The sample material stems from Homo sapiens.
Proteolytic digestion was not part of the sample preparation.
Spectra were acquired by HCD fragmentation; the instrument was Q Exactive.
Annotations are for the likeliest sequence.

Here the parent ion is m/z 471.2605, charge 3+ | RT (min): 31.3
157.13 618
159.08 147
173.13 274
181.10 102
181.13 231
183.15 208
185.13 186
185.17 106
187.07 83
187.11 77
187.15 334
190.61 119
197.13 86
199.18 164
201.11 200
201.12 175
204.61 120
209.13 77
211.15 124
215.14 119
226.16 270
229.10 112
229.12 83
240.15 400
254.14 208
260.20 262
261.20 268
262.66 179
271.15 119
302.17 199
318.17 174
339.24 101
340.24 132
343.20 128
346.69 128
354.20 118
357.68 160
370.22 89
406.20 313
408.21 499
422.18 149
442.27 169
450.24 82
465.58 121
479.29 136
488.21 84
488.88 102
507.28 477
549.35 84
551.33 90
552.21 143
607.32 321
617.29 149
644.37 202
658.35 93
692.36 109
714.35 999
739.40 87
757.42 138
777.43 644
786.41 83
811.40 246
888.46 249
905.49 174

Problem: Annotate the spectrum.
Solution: 607.32 y5 | 777.43 y7 +GI | 905.49 y8 +Q | 271.15 b3 +GGR | 408.21 b4 +H | 204.61 b4++ | 507.28 b5 +V | 254.14 b5++ | 318.17 b6++ +Q | 692.36 b7 +G | 346.69 b7++ | 888.46 y8-NH3 | 479.29 a5 | 465.58 prec-NH3+++

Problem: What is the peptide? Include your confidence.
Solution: GGRHVQGILRGFD (very strong)

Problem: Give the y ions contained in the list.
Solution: y5, y7 and y8.

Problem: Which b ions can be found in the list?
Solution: b3, b4, b5, b6 and b7.

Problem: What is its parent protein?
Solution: Putative small nuclear ribonucleoprotein G-like protein 15 (SNRPGP15, A8MWD9), residues 23 to 35 (shared; other genes: 1).

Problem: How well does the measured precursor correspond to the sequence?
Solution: A theoretical m/z of 471.2566 puts the error at +8.2 ppm.